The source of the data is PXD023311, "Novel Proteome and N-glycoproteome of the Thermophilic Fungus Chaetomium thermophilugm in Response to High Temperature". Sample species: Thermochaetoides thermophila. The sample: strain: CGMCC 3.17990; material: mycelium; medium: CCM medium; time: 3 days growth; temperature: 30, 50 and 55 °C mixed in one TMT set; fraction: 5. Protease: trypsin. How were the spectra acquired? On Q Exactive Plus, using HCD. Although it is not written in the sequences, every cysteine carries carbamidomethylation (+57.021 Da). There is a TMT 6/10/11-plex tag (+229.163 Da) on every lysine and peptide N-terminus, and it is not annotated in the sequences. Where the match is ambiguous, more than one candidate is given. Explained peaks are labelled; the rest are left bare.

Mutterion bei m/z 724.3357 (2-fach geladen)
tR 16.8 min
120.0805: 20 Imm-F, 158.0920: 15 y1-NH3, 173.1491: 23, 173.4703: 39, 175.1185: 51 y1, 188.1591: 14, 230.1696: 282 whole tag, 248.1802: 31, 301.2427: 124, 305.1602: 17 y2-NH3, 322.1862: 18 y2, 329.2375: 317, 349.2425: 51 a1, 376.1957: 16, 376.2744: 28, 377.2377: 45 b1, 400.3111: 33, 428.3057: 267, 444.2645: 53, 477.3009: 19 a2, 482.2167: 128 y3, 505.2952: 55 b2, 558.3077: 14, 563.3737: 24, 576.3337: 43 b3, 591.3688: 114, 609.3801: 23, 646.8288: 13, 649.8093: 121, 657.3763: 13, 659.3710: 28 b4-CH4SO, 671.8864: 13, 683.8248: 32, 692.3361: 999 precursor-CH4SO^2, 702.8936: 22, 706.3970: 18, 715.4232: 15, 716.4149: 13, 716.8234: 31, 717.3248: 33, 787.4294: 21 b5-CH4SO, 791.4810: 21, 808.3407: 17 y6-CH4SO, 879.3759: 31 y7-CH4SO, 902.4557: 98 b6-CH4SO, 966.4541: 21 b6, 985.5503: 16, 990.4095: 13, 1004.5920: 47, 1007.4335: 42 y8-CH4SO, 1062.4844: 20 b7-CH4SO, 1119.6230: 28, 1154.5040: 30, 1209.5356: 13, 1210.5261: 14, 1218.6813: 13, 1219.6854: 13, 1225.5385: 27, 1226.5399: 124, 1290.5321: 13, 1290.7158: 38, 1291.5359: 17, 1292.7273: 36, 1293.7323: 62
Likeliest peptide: FQAM[+15.9949]QDCFR (fairly confident, 90%)
Modifications: oxidation on M4
Molecular formula: C59[13C]4H95N16[15N]O18S2
Precursor mass error: -1.3 ppm
Intensity explained: 51%
Bonds covered: 6 of 8
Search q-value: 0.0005
Organism: Chaetomium thermophilum
Stretches of unproven order: M4-D6
Further peaks fit a co-eluting peptide: VDGGVSLQSK, charge 2, m/z 724.43; its peaks: 376.2744 is y1, 444.2645 is b2, 558.3077 is b4, 591.3688 is y3, 657.3763 is b5, 791.4810 is y5, 985.5503 is b8, 1004.5920 is y8, 1119.6230 is y9